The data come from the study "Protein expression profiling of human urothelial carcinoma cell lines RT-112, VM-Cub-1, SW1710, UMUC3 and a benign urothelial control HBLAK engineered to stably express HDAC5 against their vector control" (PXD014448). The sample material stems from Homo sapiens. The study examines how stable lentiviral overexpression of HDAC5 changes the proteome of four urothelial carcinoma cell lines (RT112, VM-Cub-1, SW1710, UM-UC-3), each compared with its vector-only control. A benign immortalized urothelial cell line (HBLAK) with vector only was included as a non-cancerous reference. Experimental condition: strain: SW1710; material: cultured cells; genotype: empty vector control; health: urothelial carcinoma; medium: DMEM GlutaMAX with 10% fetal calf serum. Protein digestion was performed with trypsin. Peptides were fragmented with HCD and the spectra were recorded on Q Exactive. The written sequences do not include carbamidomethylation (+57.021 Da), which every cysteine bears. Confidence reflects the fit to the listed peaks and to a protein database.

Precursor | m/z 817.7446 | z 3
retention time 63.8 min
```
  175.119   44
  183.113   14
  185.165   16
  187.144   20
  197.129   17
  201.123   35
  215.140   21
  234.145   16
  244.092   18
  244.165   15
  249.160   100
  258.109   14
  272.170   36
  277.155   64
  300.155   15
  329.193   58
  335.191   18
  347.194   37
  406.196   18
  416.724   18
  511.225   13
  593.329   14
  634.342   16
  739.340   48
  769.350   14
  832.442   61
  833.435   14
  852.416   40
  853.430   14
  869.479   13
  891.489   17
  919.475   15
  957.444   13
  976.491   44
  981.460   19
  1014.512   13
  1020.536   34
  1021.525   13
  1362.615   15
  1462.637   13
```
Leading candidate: LYEVAIDGKEEDLGSPTGELTSK [fairly confident]
Formula: C106H171N25O41
Theoretical neutral mass: 2450.2064 Da
Mass error: +2.3 ppm
Intensity explained: 38%
Protein's organism: Homo sapiens
Neutral mass: 2450.212 Da
Residues the ladder does not order: L1-Y2, V4-L13, P16-T17, G18-L20, S22-K23
Peak labels:
- 234.145: y2
- 249.160: a2
- 277.155: b2
- 300.155: internal EVA
- 335.191: y3
- 406.196: b3
- 416.724: y8²⁺
- 634.342: y6
- 832.442: y8
- 919.475: y9
- 976.491: y10
- 1014.512: y20-H2O²⁺